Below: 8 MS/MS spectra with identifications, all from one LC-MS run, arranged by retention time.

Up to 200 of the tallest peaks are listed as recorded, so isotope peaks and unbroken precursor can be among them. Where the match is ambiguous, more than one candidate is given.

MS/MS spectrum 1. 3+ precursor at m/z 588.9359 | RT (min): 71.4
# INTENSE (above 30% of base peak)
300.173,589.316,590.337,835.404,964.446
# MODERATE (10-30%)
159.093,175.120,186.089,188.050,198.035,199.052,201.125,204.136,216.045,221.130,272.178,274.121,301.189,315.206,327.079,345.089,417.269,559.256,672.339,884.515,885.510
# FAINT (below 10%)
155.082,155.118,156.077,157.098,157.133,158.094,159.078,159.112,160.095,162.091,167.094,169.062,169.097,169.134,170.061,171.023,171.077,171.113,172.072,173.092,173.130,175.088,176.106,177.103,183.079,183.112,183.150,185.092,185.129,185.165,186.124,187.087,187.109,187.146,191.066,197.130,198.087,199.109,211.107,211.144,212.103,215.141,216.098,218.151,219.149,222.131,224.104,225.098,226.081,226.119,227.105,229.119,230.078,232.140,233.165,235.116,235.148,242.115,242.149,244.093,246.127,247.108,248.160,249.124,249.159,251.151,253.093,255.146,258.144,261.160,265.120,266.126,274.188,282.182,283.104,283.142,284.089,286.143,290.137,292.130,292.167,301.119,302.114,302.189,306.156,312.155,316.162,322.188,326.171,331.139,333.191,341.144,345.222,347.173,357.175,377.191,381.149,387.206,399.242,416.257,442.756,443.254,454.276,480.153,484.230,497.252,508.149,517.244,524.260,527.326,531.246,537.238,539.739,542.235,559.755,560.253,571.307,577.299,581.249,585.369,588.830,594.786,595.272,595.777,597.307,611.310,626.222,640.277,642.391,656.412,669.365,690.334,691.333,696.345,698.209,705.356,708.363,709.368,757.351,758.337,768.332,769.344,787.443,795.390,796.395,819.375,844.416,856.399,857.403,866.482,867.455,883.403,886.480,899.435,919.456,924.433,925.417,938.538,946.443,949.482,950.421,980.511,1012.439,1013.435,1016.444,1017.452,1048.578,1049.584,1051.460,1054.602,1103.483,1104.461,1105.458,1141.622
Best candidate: TFGNELSC[+57.0215]VC[+57.0215]LHGDR, good, 90%
PTMs: carbamidomethylation on C8 and carbamidomethylation on C10
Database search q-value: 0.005
Neutral mass: 1763.786 Da
Residues whose order the peaks leave open: T1-F2, G3-L6, G13-D14
Peak labels:
mz,ion
158.094,y1-NH3
175.120,y1
221.130,a2
222.131,a2 isotope
249.124,b2
347.173,y3
484.230,y4
597.307,y5
757.351,y6
856.399,y7
857.403,y7 isotope
1016.444,y8
1017.452,y8 isotope
1103.483,y9

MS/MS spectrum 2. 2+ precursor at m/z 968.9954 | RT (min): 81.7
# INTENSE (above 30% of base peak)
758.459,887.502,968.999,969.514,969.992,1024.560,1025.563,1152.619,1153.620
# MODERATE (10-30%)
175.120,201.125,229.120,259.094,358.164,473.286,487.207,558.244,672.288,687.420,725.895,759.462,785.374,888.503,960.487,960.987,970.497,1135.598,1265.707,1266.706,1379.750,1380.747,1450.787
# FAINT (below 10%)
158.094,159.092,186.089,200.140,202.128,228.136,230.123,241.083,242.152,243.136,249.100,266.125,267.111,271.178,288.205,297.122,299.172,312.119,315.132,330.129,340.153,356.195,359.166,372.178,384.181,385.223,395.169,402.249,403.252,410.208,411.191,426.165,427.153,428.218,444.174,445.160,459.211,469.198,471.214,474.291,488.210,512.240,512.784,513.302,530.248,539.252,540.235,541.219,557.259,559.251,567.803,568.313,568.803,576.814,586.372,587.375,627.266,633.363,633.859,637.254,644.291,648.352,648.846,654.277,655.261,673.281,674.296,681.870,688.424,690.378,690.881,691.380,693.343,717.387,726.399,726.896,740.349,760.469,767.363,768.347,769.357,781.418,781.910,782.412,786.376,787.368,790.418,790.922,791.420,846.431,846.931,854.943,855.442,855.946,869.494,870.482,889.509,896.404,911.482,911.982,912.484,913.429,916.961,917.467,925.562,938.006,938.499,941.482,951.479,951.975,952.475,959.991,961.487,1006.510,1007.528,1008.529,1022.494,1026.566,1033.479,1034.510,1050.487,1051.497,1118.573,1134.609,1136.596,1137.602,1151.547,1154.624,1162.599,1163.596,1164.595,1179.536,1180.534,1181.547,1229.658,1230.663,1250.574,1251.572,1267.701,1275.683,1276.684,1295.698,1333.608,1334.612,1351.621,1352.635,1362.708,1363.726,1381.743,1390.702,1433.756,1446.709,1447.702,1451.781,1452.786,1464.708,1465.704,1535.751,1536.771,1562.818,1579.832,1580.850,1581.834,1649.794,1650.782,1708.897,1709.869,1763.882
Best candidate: DLEEANIQHEATLANLR, firm, 99%
PTMs: none
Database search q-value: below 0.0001
Neutral mass: 1935.976 Da
Residues whose order the peaks leave open: none
Peak labels:
mz,ion
158.094,y1-NH3
175.120,y1
186.089,internal AN
200.140,internal NI-CO
201.125,a2
202.128,a2 isotope
228.136,internal NI
229.120,b2
230.123,b2 isotope
241.083,internal EE-H2O
242.152,internal IQ
243.136,internal LE
249.100,internal HE-H2O
259.094,internal EE
266.125,internal QH
267.111,internal HE
271.178,y2-NH3
288.205,y2
297.122,internal EAN-H2O
299.172,internal ANI
312.119,internal EEA-H2O
315.132,internal EAN
330.129,internal EEA
340.153,b3-H2O
356.195,internal NIQ
358.164,b3
359.166,b3 isotope
372.178,internal LEE
385.223,y3-NH3
395.169,internal QHE
402.249,y3
403.252,y3 isotope
428.218,internal EANI
444.174,internal EEAN
459.211,a4
469.198,b4-H2O
473.286,y4
474.291,y4 isotope
487.207,b4
488.210,b4 isotope
512.784,y9^2+
530.248,a5
540.235,b5-H2O
558.244,b5
559.251,b5 isotope
567.803,y10-H2O^2+
576.814,y10^2+
586.372,y5
587.375,y5 isotope
633.363,y11^2+
633.859,y11^2+ isotope
644.291,a6
654.277,b6-H2O
655.261,b6-NH3
672.288,b6
681.870,y12-NH3^2+
687.420,y6
688.424,y6 isotope
690.378,y12^2+
690.881,y12^2+ isotope
691.380,y12^2+ 2nd isotope
717.387,y13-NH3^2+
725.895,y13^2+
726.399,y13^2+ isotope
726.896,y13^2+ 2nd isotope
758.459,y7
759.462,y7 isotope
760.469,y7 2nd isotope
767.363,b7-H2O
768.347,b7-NH3
769.357,b7-NH3 isotope
781.418,y14-H2O^2+
781.910,y14-NH3^2+
782.412,y14-NH3^2+ isotope
785.374,b7
786.376,b7 isotope
790.418,y14^2+
790.922,y14^2+ isotope
791.420,y14^2+ 2nd isotope
846.431,y15-NH3^2+
846.931,y15-NH3^2+ isotope
854.943,y15^2+
855.442,y15^2+ isotope
855.946,y15^2+ 2nd isotope
869.494,y8-H2O
870.482,y8-NH3
887.502,y8
888.503,y8 isotope
889.509,y8 2nd isotope
896.404,b8-NH3
911.482,y16^2+
911.982,y16^2+ isotope
912.484,y16^2+ 2nd isotope
913.429,b8
959.991,precursor-H2O^2+
960.487,precursor-NH3^2+
960.987,precursor-NH3^2+ isotope
961.487,precursor-NH3^2+ 2nd isotope
968.999,precursor^2+
1007.528,y9-NH3
1008.529,y9-NH3 isotope
1022.494,a9
1024.560,y9
1025.563,y9 isotope
1026.566,y9 2nd isotope
1050.487,b9
1051.497,b9 isotope
1134.609,y10-H2O
1135.598,y10-NH3
1136.596,y10-NH3 isotope
1137.602,y10-NH3 2nd isotope
1151.547,a10
1152.619,y10
1153.620,y10 isotope
1154.624,y10 2nd isotope
1179.536,b10
1180.534,b10 isotope
1181.547,b10 2nd isotope
1250.574,b11
1251.572,b11 isotope
1265.707,y11
1266.706,y11 isotope
1267.701,y11 2nd isotope
1333.608,b12-H2O
1334.612,b12-H2O isotope
1351.621,b12
1352.635,b12 isotope
1379.750,y12
1380.747,y12 isotope
1381.743,y12 2nd isotope
1433.756,y13-NH3
1450.787,y13
1451.781,y13 isotope
1452.786,y13 2nd isotope
1464.708,b13
1465.704,b13 isotope
1535.751,b14
1579.832,y14
1649.794,b15

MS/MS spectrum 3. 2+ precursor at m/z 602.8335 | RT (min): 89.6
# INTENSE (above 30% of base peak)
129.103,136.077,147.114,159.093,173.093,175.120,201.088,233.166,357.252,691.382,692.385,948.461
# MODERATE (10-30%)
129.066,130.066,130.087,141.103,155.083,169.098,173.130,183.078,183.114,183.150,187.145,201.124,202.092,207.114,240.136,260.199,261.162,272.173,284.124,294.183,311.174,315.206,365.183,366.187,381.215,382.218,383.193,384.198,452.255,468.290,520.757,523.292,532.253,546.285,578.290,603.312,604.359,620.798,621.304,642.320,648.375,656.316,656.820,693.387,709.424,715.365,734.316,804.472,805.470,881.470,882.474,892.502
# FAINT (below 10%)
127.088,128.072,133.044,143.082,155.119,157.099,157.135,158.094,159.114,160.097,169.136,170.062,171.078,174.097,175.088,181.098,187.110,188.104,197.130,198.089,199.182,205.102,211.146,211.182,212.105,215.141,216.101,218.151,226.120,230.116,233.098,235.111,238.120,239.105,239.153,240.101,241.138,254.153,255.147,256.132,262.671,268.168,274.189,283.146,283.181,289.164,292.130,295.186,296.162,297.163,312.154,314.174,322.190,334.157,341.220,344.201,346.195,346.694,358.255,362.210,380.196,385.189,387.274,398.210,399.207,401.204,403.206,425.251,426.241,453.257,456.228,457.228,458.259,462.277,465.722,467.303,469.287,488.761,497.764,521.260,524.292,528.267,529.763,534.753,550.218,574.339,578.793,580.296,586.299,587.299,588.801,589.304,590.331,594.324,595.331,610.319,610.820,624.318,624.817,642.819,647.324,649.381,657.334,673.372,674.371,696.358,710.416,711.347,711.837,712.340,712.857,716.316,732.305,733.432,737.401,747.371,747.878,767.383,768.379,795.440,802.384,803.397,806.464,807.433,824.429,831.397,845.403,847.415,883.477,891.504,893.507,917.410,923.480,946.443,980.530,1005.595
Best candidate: EALSLPAAASFK, firm, 99%
PTMs: none
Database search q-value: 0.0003
Neutral mass: 1203.652 Da
Residues whose order the peaks leave open: E1-A2
Peak labels:
mz,ion
129.103,y1-H2O
130.087,y1-NH3
147.114,y1
173.093,a2
174.097,a2 isotope
183.078,b2-H2O
201.088,b2
202.092,b2 isotope
212.105,internal AAS-H2O
230.116,internal AAS
240.136,internal PAA
241.138,internal PAA isotope
294.183,y2
295.186,y2 isotope
296.162,b3-H2O
311.174,internal PAAA
314.174,b3
346.195,y7^2+
381.215,y3
383.193,b4-H2O
384.198,b4-H2O isotope
401.204,b4
452.255,y4
523.292,y5
594.324,y6
673.372,y7-H2O
691.382,y7
804.472,y8
891.504,y9

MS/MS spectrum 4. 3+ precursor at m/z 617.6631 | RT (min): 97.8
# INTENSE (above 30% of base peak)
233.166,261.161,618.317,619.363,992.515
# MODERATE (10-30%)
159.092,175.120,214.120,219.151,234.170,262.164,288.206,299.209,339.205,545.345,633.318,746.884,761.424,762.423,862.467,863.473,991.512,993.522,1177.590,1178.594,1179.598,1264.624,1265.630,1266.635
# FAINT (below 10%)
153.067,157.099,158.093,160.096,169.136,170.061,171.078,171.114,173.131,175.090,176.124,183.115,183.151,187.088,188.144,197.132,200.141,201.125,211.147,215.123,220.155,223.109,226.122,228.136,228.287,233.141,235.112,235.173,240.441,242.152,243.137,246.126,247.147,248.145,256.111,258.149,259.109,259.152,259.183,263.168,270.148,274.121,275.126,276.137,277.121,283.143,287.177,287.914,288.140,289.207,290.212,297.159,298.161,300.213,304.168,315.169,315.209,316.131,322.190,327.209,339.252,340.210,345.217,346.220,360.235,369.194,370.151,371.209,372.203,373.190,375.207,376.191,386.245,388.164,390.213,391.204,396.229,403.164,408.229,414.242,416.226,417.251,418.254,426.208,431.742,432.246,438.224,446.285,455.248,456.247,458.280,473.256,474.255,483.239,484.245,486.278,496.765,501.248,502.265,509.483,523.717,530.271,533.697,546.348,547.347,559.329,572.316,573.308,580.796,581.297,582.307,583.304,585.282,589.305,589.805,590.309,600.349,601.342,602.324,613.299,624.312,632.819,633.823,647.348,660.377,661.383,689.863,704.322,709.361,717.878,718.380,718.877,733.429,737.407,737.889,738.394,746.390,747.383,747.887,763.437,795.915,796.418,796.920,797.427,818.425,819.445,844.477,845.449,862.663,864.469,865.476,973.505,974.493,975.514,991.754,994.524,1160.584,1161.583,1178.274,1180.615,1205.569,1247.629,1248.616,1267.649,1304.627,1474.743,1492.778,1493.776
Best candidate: LFVGGLSWETTDKELR, firm, 99%
PTMs: none
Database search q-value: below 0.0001
Neutral mass: 1849.967 Da
Residues whose order the peaks leave open: L1-F2, G5-L6
Peak labels:
mz,ion
157.099,internal VG
158.093,y1-NH3
159.092,imm(W)
160.096,imm(W) isotope
171.114,internal GL
173.131,internal LS-CO
175.120,y1
176.124,y1 isotope
183.115,internal LS-H2O
201.125,internal LS
214.120,internal VGG
215.123,internal VGG isotope
219.151,internal FV-CO
220.155,internal FV-CO isotope
228.136,internal GGL
233.166,a2
234.170,a2 isotope
235.173,a2 2nd isotope
243.137,internal EL
246.126,internal SW-CO
247.147,internal FV
256.111,internal SW-H2O
258.149,internal KE
261.161,b2
262.164,b2 isotope
263.168,b2 2nd isotope
274.121,internal SW
275.126,internal SW isotope
288.206,y2
289.207,y2 isotope
290.212,y2 2nd isotope
304.168,internal FVG
315.169,internal GGLS
316.131,internal WE
360.235,b3
372.203,y6-H2O^2+
403.164,internal SWE
417.251,b4
418.254,b4 isotope
431.742,y7^2+
432.246,y7^2+ isotope
545.345,y4
546.348,y4 isotope
547.347,y4 2nd isotope
580.796,y9-NH3^2+
581.297,y9-NH3^2+ isotope
589.305,y9^2+
589.805,y9^2+ isotope
590.309,y9^2+ 2nd isotope
624.312,y10-NH3^2+
632.819,y10^2+
660.377,y5
661.383,y5 isotope
709.361,b13-NH3^2+
717.878,b13^2+
746.390,y13^2+
761.424,y6
762.423,y6 isotope
795.915,y14^2+
845.449,y7-NH3
862.467,y7
863.473,y7 isotope
864.469,y7 2nd isotope
865.476,y7 3rd isotope
973.505,y8-H2O
974.493,y8-NH3
991.512,y8
1160.584,y9-NH3
1161.583,y9-NH3 isotope
1177.590,y9
1264.624,y10
1474.743,y13-NH3

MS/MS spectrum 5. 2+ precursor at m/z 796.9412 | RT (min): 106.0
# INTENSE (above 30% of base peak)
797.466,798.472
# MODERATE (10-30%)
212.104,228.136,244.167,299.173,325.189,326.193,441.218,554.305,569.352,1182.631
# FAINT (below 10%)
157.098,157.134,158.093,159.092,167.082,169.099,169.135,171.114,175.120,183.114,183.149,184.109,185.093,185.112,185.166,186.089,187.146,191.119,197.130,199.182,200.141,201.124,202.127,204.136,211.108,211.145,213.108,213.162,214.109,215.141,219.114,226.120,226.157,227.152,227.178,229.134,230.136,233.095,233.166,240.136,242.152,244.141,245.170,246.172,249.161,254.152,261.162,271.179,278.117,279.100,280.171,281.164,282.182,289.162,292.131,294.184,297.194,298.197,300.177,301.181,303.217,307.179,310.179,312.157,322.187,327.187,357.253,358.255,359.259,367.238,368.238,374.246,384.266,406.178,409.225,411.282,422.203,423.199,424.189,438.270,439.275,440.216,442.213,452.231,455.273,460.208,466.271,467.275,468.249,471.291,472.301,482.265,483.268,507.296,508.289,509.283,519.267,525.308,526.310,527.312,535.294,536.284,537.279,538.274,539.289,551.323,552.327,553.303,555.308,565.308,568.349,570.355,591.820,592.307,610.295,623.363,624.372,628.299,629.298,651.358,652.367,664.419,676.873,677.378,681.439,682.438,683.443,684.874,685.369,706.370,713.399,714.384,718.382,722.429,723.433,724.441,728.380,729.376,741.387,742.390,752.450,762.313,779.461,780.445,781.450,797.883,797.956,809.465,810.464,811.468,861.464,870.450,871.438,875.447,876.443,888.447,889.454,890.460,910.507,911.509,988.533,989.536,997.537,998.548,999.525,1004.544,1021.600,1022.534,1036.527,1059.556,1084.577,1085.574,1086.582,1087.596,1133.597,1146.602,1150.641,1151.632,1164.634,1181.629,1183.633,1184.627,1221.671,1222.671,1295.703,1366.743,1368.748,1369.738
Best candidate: INALPSSTSPAIFFK, good, 90%
PTMs: none
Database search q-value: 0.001
Neutral mass: 1591.868 Da
Residues whose order the peaks leave open: I1-N2, P10-F13, F14-K15
Peak labels:
mz,ion
200.141,a2
211.108,b2-NH3
228.136,b2
271.179,a3
281.164,b3-H2O
294.184,y2
299.173,b3
300.177,b3 isotope
301.181,b3 2nd isotope
722.429,y6
809.465,y7
910.507,y8
997.537,y9
1084.577,y10
1181.629,y11

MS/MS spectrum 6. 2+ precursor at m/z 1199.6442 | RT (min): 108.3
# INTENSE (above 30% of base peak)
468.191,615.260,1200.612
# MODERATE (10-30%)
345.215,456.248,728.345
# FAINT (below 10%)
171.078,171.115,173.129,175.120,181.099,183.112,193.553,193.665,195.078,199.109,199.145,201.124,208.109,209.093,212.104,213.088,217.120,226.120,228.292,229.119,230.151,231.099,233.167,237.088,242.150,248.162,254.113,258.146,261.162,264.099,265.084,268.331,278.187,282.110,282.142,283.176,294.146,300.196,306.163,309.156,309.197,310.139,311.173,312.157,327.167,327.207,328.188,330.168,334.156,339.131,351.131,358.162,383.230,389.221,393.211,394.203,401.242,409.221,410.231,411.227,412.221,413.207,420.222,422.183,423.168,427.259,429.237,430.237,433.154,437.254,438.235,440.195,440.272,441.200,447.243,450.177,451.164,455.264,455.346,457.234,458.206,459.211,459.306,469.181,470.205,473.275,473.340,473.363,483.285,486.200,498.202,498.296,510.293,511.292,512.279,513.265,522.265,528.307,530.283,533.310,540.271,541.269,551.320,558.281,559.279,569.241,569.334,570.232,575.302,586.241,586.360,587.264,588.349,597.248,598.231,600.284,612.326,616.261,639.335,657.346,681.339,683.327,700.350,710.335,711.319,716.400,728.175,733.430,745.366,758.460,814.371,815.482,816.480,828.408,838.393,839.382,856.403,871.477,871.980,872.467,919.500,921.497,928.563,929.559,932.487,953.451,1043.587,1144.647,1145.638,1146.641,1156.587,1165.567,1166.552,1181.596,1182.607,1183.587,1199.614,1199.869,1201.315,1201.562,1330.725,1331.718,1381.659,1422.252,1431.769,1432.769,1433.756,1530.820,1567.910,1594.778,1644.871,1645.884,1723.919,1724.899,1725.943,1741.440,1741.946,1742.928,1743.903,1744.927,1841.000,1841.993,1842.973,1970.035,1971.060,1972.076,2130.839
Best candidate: ETVVEVPNVTWTDIGGLEGVKR, good, 90%
PTMs: none
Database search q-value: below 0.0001
Neutral mass: 2397.274 Da
Residues whose order the peaks leave open: E1-T2, G16-L17, G19-K21
Peak labels:
mz,ion
175.120,y1
213.088,b2-H2O
231.099,b2
312.157,b3-H2O
330.168,b3
401.242,a4
411.227,b4-H2O
429.237,b4
430.237,b4 isotope
459.306,y4
530.283,a5
540.271,b5-H2O
541.269,b5-H2O isotope
558.281,b5
559.279,b5 isotope
588.349,y5
639.335,b6-H2O
657.346,b6
758.460,y7
815.482,y8
816.480,y8 isotope
871.477,y16^2+
871.980,y16^2+ isotope
928.563,y9
929.559,y9 isotope
1043.587,y10
1144.647,y11
1330.725,y12
1331.718,y12 isotope
1431.769,y13
1432.769,y13 isotope
1530.820,y14
1644.871,y15
1645.884,y15 isotope
1723.919,y16-H2O
1724.899,y16-NH3
1741.946,y16
1841.000,y17
1841.993,y17 isotope
1970.035,y18

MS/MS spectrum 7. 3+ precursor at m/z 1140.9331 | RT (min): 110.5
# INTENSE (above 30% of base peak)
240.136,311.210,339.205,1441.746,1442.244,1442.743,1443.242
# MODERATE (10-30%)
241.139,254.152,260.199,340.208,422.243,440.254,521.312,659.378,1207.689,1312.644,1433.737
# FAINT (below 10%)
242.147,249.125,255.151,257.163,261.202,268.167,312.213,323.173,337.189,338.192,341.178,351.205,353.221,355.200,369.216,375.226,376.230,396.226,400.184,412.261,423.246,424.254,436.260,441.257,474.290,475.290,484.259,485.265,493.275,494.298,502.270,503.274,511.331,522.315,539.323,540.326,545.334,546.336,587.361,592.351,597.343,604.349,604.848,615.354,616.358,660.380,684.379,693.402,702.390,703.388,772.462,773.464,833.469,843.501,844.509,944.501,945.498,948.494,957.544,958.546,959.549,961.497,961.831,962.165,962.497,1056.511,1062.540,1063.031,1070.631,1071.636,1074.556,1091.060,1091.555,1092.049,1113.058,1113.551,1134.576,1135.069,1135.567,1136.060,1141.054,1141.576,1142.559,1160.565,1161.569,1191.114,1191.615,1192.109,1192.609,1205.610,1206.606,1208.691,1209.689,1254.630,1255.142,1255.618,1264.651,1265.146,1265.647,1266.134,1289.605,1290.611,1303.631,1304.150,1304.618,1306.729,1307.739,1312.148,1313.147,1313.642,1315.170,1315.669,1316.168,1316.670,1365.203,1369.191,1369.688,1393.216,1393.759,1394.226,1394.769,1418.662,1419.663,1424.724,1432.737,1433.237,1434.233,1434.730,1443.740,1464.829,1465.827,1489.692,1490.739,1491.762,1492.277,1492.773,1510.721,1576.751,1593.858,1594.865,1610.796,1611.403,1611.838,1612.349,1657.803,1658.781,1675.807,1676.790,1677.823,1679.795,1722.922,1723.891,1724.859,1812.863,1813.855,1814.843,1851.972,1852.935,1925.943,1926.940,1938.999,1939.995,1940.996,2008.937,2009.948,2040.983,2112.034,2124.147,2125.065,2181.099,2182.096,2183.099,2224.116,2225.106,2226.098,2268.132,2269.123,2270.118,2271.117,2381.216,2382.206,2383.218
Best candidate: TVPAAVPGVTFLSGGQSEEEASVHLNAINAVDLK, firm, 99%
PTMs: none
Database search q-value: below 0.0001
Neutral mass: 3419.777 Da
Residues whose order the peaks leave open: T1-A4, G15-Q16, A21-V23, A30-V31, L33-K34
Peak labels:
mz,ion
240.136,internal PAA
241.139,internal PAA isotope
254.152,internal VPG
260.199,y2
261.202,y2 isotope
268.167,internal VPA
339.205,internal VPAA
340.208,internal VPAA isotope
351.205,b4-H2O
353.221,internal VPGV
355.200,internal PGVT
369.216,b4
375.226,y3
376.230,y3 isotope
400.184,internal NAVD
412.261,a5
422.243,b5-H2O
423.246,b5-H2O isotope
424.254,b5-H2O 2nd isotope
436.260,internal PAAVP
440.254,b5
441.257,b5 isotope
502.270,internal PGVTF
503.274,internal PGVTF isotope
511.331,a6
521.312,b6-H2O
522.315,b6-H2O isotope
539.323,b6
540.326,b6 isotope
545.334,y5
546.336,y5 isotope
604.349,y11^2+
604.848,y11^2+ isotope
615.354,internal PGVTFL
616.358,internal PGVTFL isotope
659.378,y6
660.380,y6 isotope
693.402,b8
772.462,y7
773.464,y7 isotope
843.501,y8
844.509,y8 isotope
957.544,y9
958.546,y9 isotope
959.549,y9 2nd isotope
1062.540,y20^2+
1070.631,y10
1071.636,y10 isotope
1091.060,y21^2+
1091.555,y21^2+ isotope
1092.049,y21^2+ 2nd isotope
1134.576,y22^2+
1135.069,y22^2+ isotope
1135.567,y22^2+ 2nd isotope
1136.060,y22^2+ 3rd isotope
1191.114,y23^2+
1191.615,y23^2+ isotope
1192.109,y23^2+ 2nd isotope
1192.609,y23^2+ 3rd isotope
1207.689,y11
1208.691,y11 isotope
1209.689,y11 2nd isotope
1264.651,y24^2+
1265.146,y24^2+ isotope
1265.647,y24^2+ 2nd isotope
1315.170,y25^2+
1315.669,y25^2+ isotope
1316.168,y25^2+ 2nd isotope
1316.670,y25^2+ 3rd isotope
1393.216,y27^2+
1432.737,y28-H2O^2+
1433.237,y28-NH3^2+
1433.737,y28-NH3^2+ isotope
1434.233,y28-NH3^2+ 2nd isotope
1434.730,y28-NH3^2+ 3rd isotope
1441.746,y28^2+
1442.244,y28^2+ isotope
1442.743,y28^2+ 2nd isotope
1443.242,y28^2+ 3rd isotope
1464.829,y14
1465.827,y14 isotope
1722.922,y16
1851.972,y17
1938.999,y18
1939.995,y18 isotope
1940.996,y18 2nd isotope
2181.099,y21
2182.096,y21 isotope
2183.099,y21 2nd isotope
2268.132,y22
2269.123,y22 isotope
2270.118,y22 2nd isotope
2271.117,y22 3rd isotope
2381.216,y23
2382.206,y23 isotope
2383.218,y23 2nd isotope

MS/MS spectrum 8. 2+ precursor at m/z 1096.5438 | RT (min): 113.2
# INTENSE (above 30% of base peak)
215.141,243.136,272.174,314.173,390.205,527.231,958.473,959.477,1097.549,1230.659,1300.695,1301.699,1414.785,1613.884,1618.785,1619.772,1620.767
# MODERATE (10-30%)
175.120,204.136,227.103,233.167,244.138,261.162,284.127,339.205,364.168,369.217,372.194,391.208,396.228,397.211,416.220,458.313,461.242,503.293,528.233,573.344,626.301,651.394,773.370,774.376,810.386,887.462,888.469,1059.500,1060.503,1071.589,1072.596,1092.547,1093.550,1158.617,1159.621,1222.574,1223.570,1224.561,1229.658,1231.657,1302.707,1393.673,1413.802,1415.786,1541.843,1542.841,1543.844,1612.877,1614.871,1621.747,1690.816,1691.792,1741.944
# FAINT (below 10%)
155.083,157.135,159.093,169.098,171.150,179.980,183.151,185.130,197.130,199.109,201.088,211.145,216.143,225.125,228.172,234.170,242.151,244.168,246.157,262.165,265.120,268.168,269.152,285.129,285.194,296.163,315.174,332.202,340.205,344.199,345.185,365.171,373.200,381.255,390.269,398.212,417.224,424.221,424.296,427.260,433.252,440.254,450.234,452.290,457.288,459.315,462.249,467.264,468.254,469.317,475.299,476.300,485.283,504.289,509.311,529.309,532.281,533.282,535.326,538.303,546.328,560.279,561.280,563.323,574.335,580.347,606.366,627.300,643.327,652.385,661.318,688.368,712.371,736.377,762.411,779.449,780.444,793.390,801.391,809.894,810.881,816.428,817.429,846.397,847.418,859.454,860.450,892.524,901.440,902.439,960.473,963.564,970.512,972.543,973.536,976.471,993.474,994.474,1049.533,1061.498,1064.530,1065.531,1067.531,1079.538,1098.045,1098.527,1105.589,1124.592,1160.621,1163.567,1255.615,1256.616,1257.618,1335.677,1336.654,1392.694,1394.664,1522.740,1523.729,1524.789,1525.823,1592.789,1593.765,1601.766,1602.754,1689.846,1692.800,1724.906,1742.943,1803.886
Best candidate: ELFIAPEGLYTGQFVYC[+57.0215]GK, firm, 99%
PTMs: carbamidomethylation on C17
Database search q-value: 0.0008
Neutral mass: 2191.073 Da
Residues whose order the peaks leave open: E1-L2, P6-L9, T11-G12, G18-K19
Peak labels:
mz,ion
204.136,y2
215.141,a2
216.143,a2 isotope
225.125,b2-H2O
243.136,b2
244.138,b2 isotope
284.127,internal PEG
285.129,internal PEG isotope
332.202,internal FIA
364.168,y3
365.171,y3 isotope
372.194,b3-H2O
373.200,b3-H2O isotope
390.205,b3
391.208,b3 isotope
397.211,internal PEGL
398.212,internal PEGL isotope
475.299,a4
476.300,a4 isotope
485.283,b4-H2O
503.293,b4
527.231,y4
528.233,y4 isotope
560.279,internal PEGLY
561.280,internal PEGLY isotope
574.335,b5
626.301,y5
627.300,y5 isotope
773.370,y6
774.376,y6 isotope
809.894,y14^2+
901.440,y7
902.439,y7 isotope
1059.500,y9
1060.503,y9 isotope
1061.498,y9 2nd isotope
1222.574,y10
1223.570,y10 isotope
1618.785,y14

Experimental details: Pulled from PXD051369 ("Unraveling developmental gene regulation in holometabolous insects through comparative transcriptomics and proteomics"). organism=Bombyx mori. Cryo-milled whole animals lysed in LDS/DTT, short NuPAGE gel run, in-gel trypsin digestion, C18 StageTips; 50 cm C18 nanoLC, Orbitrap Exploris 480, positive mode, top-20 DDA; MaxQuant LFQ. Recorded for this sample: material: whole animal; time: egg, freshly laid (white); stage: egg. The enzyme used for digestion was trypsin. Instrument and fragmentation method: Orbitrap Exploris 480, HCD.